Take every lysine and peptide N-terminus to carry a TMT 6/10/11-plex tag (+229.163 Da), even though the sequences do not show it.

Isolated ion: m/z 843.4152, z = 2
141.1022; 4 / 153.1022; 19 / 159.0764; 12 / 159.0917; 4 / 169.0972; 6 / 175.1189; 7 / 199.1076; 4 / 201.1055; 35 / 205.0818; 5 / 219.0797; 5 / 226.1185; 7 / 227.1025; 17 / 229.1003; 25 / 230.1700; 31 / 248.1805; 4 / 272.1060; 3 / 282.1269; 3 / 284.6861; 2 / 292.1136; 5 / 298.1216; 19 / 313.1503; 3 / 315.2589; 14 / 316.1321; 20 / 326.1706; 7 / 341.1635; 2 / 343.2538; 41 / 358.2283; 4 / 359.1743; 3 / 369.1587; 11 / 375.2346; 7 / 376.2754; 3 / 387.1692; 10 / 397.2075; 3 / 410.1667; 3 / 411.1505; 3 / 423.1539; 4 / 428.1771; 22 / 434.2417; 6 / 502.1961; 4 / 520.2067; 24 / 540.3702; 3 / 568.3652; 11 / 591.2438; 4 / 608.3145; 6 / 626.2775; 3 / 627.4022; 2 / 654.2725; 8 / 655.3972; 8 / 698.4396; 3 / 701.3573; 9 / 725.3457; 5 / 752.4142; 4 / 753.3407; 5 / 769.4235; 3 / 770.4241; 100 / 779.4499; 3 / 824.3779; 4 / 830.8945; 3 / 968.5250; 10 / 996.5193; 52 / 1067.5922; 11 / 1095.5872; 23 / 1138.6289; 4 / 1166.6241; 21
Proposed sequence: LPQSDPEVAPMSAD (99%)
PTMs: only the fixed ones
Chemical formula: C69[13C]4H117N16[15N]O26S
Calculated mass: 1684.8181 Da
Error: -1.3 ppm
Explained intensity: 82%
Protein match: Choline transporter-like 1 (Ctl1, Q9VZE7)
Position in protein: 678-691
Taxon: Drosophila melanogaster
Order not shown by the fragments: P2-Q3, P6-E7, A13-D14
Fragment annotation: {"205.0818": "y(2)", "292.1136": "y(3)", "423.1539": "y(4)", "520.2067": "y(5)", "591.2438": "y(6)", "343.2538": "b(1)", "568.3652": "b(3)", "655.3972": "b(4)", "770.4241": "b(5)", "996.5193": "b(7)", "1095.5872": "b(8)", "1166.6241": "b(9)", "502.1961": "y(5)-18", "752.4142": "b(5)-18", "315.2589": "a(1)", "540.3702": "a(3)", "627.4022": "a(4)", "968.5250": "a(7)", "1067.5922": "a(8)", "1138.6289": "a(9)", "141.1022": "int AP-28", "159.0764": "int SA", "169.0972": "int AP", "199.1076": "int PE-28", "201.1055": "int PM-28", "219.0797": "int MS", "226.1185": "int PQ", "227.1025": "int PE", "229.1003": "int PM", "298.1216": "int PMS-18", "313.1503": "int PQS", "316.1321": "int PMS", "326.1706": "int PEV", "387.1692": "int APMS", "397.2075": "int PEVA", "428.1771": "int PQSD", "654.2725": "int PQSDPE", "230.1700": "whole tag"}

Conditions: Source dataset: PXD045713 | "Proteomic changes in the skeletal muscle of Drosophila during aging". The sample originates from Drosophila melanogaster. Experimental condition: run type: fraction series; strain: w1118; material: thorax (skeletal muscle), male; mixed conditions: age 1 week and 8 weeks; fraction: 7. Protease for the digest: trypsin. Spectra from Orbitrap Fusion, fragmentation method HCD.